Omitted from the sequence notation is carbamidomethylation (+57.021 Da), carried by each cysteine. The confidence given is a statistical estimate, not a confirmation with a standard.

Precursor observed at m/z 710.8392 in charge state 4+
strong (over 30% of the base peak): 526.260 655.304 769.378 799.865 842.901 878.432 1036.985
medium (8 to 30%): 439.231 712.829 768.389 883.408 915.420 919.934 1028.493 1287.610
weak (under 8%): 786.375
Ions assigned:
439.231: y3 +TYR
526.260: y4 +S
655.304: y5 +E
768.389: y6 +L
883.408: y7 +D
786.375: b7
915.420: b8 +E
1028.493: b9 +L
1287.610: b11 +MQ
712.829: b12²⁺ +H
769.378: b13²⁺ +L
842.901: b14²⁺ +F
878.432: b15²⁺ +A
1036.985: b18²⁺ +TTD
919.934: b16-H2O²⁺
Interpretation: SNRVDVDELMQHLFATTDLESTYR (90%)
Mods: none; Formula: C121H190N34O43S; Precursor error: -6.0 ppm; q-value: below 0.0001; Taxon: Pseudomonas putida; Order not fixed by the main ion series: S1-D7, M10-Q11, T22-R24

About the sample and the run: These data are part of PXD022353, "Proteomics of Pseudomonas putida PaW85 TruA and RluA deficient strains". Source species: Pseudomonas putida KT2440. Digestion: trypsin. The mass spectrometer was LTQ Orbitrap XL.